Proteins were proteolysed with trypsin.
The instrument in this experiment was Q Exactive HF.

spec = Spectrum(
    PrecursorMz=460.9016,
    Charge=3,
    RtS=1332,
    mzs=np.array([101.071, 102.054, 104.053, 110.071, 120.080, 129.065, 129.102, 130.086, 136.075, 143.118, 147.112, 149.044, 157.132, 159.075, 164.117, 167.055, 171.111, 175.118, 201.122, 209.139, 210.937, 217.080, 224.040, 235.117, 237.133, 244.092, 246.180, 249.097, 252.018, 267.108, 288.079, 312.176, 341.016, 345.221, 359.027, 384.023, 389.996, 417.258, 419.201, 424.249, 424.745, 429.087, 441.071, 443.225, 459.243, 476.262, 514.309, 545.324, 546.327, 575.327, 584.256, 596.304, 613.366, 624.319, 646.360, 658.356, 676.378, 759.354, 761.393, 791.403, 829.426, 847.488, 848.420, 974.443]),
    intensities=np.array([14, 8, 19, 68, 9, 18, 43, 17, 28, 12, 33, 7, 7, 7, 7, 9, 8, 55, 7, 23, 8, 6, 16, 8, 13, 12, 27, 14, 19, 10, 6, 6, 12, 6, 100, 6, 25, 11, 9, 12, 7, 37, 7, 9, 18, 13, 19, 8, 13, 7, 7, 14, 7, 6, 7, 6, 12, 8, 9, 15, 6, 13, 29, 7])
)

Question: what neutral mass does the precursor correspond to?
1379.683 Da, found by subtracting 1.00728 from the m/z and multiplying the difference by 3.

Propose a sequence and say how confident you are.
HVGLSQYHFHR (high)

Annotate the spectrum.
101.07 imm Q, 110.07 imm H, 120.08 imm F, 136.08 imm Y, 175.12 y1, 209.14 a2, 237.13 b2, 312.18 y2, 459.24 y3, 476.26 b5-H2O, 596.30 y4, 974.44 y7

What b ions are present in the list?
b2.